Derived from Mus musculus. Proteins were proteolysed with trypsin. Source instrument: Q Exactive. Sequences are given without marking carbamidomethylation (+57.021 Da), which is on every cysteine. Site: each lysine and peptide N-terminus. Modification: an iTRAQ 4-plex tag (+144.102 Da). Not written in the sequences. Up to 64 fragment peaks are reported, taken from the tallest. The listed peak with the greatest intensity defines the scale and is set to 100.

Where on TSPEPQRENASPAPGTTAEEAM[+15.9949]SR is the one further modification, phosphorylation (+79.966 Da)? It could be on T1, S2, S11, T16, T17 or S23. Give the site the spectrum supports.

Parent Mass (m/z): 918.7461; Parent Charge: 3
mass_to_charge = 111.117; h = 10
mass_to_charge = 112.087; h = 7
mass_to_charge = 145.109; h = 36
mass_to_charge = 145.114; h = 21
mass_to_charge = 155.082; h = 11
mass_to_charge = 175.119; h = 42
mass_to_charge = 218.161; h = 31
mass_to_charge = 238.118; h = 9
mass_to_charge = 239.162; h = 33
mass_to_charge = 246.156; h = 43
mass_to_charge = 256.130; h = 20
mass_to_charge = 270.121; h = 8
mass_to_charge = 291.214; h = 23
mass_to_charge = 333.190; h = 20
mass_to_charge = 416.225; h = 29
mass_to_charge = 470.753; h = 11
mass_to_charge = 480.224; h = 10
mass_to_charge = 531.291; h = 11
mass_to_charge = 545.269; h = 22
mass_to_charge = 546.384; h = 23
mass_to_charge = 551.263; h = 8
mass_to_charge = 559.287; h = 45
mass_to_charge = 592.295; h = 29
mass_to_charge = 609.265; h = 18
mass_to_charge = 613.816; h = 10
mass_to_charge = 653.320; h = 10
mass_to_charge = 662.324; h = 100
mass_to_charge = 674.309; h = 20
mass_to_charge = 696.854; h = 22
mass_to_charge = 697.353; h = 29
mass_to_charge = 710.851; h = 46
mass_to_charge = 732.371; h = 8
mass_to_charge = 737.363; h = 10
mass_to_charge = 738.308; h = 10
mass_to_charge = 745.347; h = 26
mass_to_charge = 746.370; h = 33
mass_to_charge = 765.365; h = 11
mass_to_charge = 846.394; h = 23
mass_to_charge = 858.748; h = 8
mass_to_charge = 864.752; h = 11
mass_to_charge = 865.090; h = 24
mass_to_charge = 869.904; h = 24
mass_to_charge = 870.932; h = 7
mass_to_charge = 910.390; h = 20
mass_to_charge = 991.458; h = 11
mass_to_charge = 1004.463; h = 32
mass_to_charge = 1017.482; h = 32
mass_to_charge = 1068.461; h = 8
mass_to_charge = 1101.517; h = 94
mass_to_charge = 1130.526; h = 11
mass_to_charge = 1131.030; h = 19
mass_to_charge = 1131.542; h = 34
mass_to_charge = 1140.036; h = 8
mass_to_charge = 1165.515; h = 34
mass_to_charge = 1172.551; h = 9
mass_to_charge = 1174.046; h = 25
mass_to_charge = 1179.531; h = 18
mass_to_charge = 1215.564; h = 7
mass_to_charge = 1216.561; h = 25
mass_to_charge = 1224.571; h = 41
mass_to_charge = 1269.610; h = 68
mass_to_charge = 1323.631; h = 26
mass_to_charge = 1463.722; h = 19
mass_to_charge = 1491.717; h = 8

So it is S11: TSPEPQRENAS[+79.9663]PAPGTTAEEAM[+15.9949]SR. Localization to S11 is in line with y10 at 1068.461 and y11 at 1165.515; localization to T16 is not. Modification at S11 explains y8 at 910.390, y10 at 1068.461 and y11 at 1165.515; modification at T17 does not. The observation of b2 at 333.190, b4 at 559.287 and b9^2 at 592.295 is consistent with S11 and inconsistent with S2.

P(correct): 99%
What each peak is:
imm R-NH3	112.087
whole tag	145.109
y1	175.119
a1	218.161
int PGT-H2O	238.118
b1	246.156
int PGT	256.130
b2	333.190
y4-CH4SO	416.225
b7^2	470.753
y4	480.224
a4	531.291
y5-CH4SO	545.269
b4	559.287
b9^2	592.295
y5	609.265
b11-H3PO4^2	662.324
y6-CH4SO	674.309
b12-H3PO4^2	710.851
int PEPQRE	737.363
y6	738.308
y7-CH4SO	745.347
b13-H3PO4^2	746.370
y8-CH4SO	846.394
y8	910.390
y10-CH4SO	1004.463
y10	1068.461
y11-CH4SO	1101.517
y11	1165.515
y12-CH4SO	1172.551
y13-CH4SO	1269.610
b11-H3PO4	1323.631
b13-H3PO4	1491.717